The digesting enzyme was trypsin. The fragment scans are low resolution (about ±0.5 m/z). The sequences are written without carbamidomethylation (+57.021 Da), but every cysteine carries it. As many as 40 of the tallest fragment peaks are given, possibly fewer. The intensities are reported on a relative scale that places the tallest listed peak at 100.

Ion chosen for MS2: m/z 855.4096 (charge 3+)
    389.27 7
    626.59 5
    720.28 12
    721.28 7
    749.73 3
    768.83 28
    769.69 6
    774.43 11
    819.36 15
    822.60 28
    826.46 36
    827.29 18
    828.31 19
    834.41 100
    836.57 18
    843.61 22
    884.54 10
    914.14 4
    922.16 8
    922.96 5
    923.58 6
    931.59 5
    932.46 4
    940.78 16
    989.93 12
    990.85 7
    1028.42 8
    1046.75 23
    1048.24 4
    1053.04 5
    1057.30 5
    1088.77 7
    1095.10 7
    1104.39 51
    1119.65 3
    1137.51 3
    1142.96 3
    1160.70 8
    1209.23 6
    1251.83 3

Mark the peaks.
y3 389.27
y6 720.28
y8 922.16
y10 1137.51
y14++ 768.83
y15++ 826.46
y17++ 940.78
y18++ 989.93
y19++ 1046.75
y20++ 1104.39
y21++ 1160.70
y21+++ 774.43
y22++ 1209.23
b9 1028.42
b20++ 1088.77
y20-H2O++ 1095.10
y6 isotope 721.28

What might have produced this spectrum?
M(+15.99)PIDLVIDDREGGSKSDSEDITR
ID confidence: near certain

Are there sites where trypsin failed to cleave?
2 in total, after R10 and K15.

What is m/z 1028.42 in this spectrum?
Ion b9 is the peak at m/z 1028.42: the first 9 residues (MPIDLVIDD), charge 1+.

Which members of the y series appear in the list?
y3, y6, y8, y10, y14, y15, y17, y18, y19, y20, y21 and y22.

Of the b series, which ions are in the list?
b9 and b20.